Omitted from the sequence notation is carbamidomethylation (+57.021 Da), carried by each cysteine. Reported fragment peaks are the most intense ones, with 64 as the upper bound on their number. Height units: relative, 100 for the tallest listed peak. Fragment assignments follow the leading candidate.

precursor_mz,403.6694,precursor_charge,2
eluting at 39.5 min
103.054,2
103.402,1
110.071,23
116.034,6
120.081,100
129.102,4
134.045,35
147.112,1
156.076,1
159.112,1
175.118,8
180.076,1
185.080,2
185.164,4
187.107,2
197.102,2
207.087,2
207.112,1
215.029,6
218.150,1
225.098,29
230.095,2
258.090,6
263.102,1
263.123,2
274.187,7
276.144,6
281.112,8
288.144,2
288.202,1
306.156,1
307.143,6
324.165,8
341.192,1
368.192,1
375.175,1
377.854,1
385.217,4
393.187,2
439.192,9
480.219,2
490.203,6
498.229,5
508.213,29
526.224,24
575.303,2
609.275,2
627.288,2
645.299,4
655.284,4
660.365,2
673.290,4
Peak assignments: 110.07 = imm. H, 116.03 = y1-H2O, 120.08 = imm. F, 134.05 = y1, 159.11 = int(SV-CO), 187.11 = int(SV), 197.10 = a2, 207.09 = b2-H2O, 225.10 = b2, 263.10 = y2-H2O, 281.11 = y2, 306.16 = b3-H2O, 324.17 = b3, 439.19 = b4, 498.23 = a5, 508.21 = b5-H2O, 526.22 = b5, 645.30 = a6, 655.28 = b6-H2O, 673.29 = b6
Possible identities:
  HSVDSFD: 0.95
Mods: none; Molecular formula: C34H47N9O14; Precursor error: -0.0 ppm; Intensity explained: 76%; Bond coverage: 5 of 6; Peptide ends: one end was not made by the enzyme

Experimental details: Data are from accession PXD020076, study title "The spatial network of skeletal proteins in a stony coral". The sample was taken from Stylophora pistillata. Protease used: trypsin. Run on Q Exactive HF.